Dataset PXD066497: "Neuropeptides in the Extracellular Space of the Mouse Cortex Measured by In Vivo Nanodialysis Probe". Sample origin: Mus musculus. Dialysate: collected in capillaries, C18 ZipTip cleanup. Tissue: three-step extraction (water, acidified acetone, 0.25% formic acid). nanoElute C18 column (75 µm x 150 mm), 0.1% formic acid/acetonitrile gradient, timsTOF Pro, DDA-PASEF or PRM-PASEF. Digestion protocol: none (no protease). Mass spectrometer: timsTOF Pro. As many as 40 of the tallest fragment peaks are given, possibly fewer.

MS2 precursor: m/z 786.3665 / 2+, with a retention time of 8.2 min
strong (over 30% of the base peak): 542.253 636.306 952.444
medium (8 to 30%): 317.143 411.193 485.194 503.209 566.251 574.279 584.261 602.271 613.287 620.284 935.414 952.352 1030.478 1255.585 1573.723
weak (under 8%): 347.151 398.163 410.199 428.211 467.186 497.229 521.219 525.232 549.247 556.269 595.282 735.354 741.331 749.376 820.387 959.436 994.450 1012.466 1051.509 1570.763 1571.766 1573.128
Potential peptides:
#1 STASSSVPNQAPQPSN, 90%
Mods: none
Monoisotopic mass: 1570.7223 Da
Mass error: -2.5 ppm
Intensity explained: 69%
From protein: Adaptin ear-binding coat-associated protein 1 (Necap1, Q9CR95)
Protein's organism: Mus musculus
Measured neutral mass: 1570.718 Da
Residues whose order the peaks leave open: S1-S4, P8-Q10, P12-Q13, P14-N16
Explained peaks: y3 (317.14), y5 (542.25), y6 (613.29), y9 (952.44), y10 (1051.51), b4 (347.15), b6 (521.22), b7 (620.28), b10 (959.44), b11 (1030.48), b13 (1255.59), y5-NH3 (525.23), y6-H2O (595.28), y9-NH3 (935.41), b6-H2O (503.21), b7-H2O (602.27), b11-H2O (1012.47), int. PQPS (410.20), int. PNQA (411.19), int. PNQAPQ (636.31)